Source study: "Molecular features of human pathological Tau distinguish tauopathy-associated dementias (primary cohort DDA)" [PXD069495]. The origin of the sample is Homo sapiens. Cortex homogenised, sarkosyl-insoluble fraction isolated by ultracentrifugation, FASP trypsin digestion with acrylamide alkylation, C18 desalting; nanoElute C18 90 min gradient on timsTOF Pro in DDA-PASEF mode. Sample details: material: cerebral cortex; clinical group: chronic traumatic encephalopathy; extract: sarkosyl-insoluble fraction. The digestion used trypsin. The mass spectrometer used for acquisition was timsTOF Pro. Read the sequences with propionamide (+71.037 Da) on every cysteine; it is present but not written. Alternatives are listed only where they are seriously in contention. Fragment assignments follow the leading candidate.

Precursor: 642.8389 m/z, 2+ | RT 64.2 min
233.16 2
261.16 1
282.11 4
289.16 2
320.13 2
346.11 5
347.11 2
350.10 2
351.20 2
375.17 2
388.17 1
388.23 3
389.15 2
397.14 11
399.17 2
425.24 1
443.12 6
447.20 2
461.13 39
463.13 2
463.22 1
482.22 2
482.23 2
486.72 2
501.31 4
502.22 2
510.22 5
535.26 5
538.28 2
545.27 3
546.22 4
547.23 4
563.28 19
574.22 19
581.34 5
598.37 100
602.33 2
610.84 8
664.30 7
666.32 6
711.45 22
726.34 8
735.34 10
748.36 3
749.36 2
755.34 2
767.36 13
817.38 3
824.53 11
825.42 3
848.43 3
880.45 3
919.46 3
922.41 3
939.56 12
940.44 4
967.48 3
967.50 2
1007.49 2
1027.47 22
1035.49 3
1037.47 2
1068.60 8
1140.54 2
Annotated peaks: 289.16 = y2, 388.23 = y3, 501.31 = y4, 598.37 = y5, 711.45 = y6, 824.53 = y7, 939.56 = y8, 1068.60 = y9, 346.11 = b3, 461.13 = b4, 574.22 = b5, 581.34 = y5-NH3, 443.12 = b4-H2O, 546.22 = a5
Top candidate: [Formyl]-GMEDLIPLVNR
Confidence: 90%
Elemental formula: C55H93N15O18S
Error: +6.9 ppm
Matched intensity: 55%
Backbone bonds with an ion: 8 of 10
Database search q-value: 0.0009
Protein's organism: Homo sapiens
Precursor neutral mass: 1283.663 Da